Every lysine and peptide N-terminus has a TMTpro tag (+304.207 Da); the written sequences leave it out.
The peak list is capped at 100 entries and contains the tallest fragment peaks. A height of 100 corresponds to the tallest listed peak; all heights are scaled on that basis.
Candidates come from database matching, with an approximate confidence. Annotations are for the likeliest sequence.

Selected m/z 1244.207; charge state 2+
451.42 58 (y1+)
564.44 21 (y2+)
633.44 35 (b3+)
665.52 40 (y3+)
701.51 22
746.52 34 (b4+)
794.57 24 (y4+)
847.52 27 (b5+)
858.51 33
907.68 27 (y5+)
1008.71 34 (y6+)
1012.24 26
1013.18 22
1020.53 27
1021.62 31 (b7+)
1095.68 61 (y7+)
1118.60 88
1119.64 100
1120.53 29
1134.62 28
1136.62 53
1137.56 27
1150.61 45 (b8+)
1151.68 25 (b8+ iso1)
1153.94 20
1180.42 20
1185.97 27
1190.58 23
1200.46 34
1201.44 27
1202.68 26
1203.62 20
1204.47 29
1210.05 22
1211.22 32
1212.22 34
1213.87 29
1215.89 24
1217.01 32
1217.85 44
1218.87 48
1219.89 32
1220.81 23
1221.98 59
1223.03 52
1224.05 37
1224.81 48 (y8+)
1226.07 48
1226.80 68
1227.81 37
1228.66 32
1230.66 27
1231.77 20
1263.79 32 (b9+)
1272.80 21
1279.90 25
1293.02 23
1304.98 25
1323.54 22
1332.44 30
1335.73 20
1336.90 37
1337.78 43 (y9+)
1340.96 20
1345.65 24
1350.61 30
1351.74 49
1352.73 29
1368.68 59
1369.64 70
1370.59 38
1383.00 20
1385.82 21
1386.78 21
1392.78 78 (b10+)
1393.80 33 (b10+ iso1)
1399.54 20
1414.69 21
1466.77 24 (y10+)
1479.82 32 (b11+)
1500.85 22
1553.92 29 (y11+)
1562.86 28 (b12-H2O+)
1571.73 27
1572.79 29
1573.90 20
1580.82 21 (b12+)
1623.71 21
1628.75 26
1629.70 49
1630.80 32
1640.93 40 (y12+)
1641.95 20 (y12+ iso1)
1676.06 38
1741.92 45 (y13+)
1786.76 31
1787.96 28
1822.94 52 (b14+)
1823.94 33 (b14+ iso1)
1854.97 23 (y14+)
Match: TVQLTSSELESTLETLK, firm
Modifications: only the fixed ones
Formula: C96[13C]14H189N21[15N]4O38
Monoisotopic mass: 2486.3976 Da
Explained intensity: 31%
Species: Homo sapiens
Neutral mass: 2486.399 Da
Order not fixed by the main ion series: T1-Q3

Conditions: Taxon: Homo sapiens. HEK293T cells were subjected to Torin1 treatment or withdrawal of single amino acids, and newly synthesized proteins were labelled with azidohomoalanine, enriched on streptavidin and quantified by TMTpro 16plex. Sample conditions: strain: HEK293T; material: cultured cells; extract: AHA-labelled newly synthesized proteins, streptavidin enrichment. The sample was digested using trypsin. Instrument: Orbitrap Fusion Lumos (fragmentation by CID). The fragment scans are low resolution (about ±0.5 m/z).